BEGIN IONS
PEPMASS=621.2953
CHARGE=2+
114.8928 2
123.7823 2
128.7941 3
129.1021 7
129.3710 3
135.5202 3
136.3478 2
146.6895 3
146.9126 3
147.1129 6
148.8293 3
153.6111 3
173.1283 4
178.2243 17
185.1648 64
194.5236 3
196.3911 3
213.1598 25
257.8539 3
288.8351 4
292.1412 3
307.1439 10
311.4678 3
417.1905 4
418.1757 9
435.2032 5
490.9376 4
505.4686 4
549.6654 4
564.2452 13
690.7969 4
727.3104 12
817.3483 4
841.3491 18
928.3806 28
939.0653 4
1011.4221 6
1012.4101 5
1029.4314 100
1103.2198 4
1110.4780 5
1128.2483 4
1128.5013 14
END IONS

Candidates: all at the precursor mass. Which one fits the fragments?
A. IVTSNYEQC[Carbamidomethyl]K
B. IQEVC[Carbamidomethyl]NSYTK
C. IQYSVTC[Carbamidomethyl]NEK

Choose A, IVTSNYEQC[Carbamidomethyl]K.

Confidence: firm
Peak annotations: 1029.43 (y8), 185.16 (a2), 928.38 (y7), 213.16 (b2), 841.35 (y6), 1128.50 (y9), 564.25 (y4), 727.31 (y5), 307.14 (y2), 418.18 (y3-NH3), 129.10 (y1-H2O), 1011.42 (y8-H2O), 147.11 (y1), 435.20 (y3), 1012.41 (y8-NH3), 417.19 (y3-H2O)